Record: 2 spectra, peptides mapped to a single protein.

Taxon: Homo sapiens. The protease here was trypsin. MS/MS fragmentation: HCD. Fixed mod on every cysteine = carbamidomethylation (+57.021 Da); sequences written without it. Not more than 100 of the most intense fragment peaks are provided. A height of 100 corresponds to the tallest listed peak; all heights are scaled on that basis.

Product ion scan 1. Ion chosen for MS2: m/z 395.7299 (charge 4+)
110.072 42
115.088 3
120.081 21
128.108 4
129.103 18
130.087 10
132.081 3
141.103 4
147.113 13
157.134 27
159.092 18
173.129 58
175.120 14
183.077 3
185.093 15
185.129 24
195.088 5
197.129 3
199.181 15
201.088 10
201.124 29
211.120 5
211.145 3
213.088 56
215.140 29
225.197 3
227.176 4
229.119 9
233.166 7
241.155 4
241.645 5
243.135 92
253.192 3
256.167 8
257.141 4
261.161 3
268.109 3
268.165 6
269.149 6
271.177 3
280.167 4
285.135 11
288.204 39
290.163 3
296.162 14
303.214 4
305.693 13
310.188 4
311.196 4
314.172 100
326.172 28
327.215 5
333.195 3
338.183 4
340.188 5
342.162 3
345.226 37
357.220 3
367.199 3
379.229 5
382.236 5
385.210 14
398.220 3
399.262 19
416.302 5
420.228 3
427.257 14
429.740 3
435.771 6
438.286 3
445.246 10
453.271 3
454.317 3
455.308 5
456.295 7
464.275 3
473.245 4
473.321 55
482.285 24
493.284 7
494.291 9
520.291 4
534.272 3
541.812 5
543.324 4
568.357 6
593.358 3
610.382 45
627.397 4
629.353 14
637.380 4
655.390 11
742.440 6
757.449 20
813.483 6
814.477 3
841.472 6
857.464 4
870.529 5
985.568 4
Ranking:
1. LQ(deam)ALAPDLFHGLRK	near certain
Identified fragments: immonium H 110.07 | immonium F 120.08 | y_1-H2O 129.10 | y_1-NH3 130.09 | y_1 147.11 | AL-CO internal 157.13 | PD-CO internal 185.09 | AL internal 185.13 | HG internal 195.09 | Q(deam)A internal 201.09 | DL-CO internal 201.12 | PD internal 213.09 | a_2 215.14 | DL internal 229.12 | LF-CO internal 233.17 | b_2 243.14 | ALA internal 256.17 | FH-CO internal 257.14 | LF internal 261.16 | FH internal 285.14 | b_3-H2O 296.16 | y_2 303.21 | y_5++ 305.69 | b_3 314.17 | PDL internal 326.17 | GLR internal 327.22 | y_6++ 379.23 | Q(deam)ALA internal 385.21 | LFH internal 398.22 | a_4 399.26 | y_3 416.30 | b_4 427.26 | y_7++ 435.77 | y_4-H2O 455.31 | y_4-NH3 456.30 | HGLR internal 464.28 | PDLF internal 473.25 | y_4 473.32 | y_8++ 493.28 | y_9++ 541.81 | y_5-NH3 593.36 | y_5 610.38 | y_6 757.45 | y_7 870.53 | y_8 985.57

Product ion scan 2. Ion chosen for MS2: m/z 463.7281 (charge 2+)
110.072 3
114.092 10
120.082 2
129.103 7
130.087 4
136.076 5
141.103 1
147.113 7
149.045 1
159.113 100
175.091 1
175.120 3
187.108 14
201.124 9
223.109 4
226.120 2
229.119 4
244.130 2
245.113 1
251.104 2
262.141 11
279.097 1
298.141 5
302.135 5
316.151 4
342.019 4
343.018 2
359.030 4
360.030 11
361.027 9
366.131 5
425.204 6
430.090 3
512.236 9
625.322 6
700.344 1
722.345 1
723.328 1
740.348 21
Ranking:
1. SVDLSYN(deam)K	near certain
Identified fragments: y_1-H2O 129.10 | y_1-NH3 130.09 | immonium Y 136.08 | y_1 147.11 | a_2 159.11 | b_2 187.11 | LS internal 201.12 | SY-CO internal 223.11 | DL internal 229.12 | y_2-H2O 244.13 | y_2-NH3 245.11 | SY internal 251.10 | y_2 262.14 | YN(deam) internal 279.10 | DLS-H2O internal 298.14 | b_3 302.14 | DLS internal 316.15 | SYN(deam) internal 366.13 | y_3 425.20 | y_4 512.24 | y_5 625.32 | y_6-H2O 722.35 | y_6-NH3 723.33 | y_6 740.35

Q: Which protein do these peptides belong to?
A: Leucine-rich repeat transmembrane neuronal protein 1 (LRRTM1, Q86UE6).

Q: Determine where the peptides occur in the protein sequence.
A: SVDLSYNK (141-148), LQALAPDLFHGLRK (149-162).

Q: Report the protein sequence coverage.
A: The protein has 522 residues and they cover 22 of them (4%).